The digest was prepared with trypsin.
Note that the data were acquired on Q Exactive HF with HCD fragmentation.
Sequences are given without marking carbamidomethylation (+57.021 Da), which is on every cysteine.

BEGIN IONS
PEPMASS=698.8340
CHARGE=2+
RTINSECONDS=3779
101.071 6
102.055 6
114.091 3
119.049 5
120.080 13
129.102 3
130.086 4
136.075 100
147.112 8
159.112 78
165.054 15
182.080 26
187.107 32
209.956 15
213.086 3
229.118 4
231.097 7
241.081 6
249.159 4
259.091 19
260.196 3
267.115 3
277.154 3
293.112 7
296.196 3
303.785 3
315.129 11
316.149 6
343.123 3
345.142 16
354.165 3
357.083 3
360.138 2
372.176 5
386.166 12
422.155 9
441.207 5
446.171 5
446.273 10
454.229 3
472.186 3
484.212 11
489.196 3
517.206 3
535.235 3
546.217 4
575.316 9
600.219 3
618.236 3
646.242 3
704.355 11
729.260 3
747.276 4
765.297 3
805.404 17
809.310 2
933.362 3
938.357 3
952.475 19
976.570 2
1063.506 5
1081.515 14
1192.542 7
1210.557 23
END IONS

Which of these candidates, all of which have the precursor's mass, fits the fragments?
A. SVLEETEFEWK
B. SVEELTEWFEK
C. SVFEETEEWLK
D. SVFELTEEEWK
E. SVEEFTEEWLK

SVEEFTEEWLK, candidate E. Matches (b and y ions) = 3 for A, 6 for B, 9 for C, 4 for D and 11 for E.

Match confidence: 99%
Assigned peaks: a(2) 159.112; b(2) 187.107; y(9) 1210.557; y(7) 952.475; EE internal 259.091; y(6) 805.404; y(8) 1081.515; Imm-F 120.080; y(5) 704.355; y(3) 446.273; y(4) 575.316; y(1) 147.112; y(9)-18 1192.542; TE internal 231.097; EE-18 internal 241.081; b(3) 316.149; Imm-E 102.055; y(8)-18 1063.506; y(1)-17 130.086; VE internal 229.118; TEEW internal 546.217; y(1)-18 129.102; TE-18 internal 213.086; y(2) 260.196; TEE internal 360.138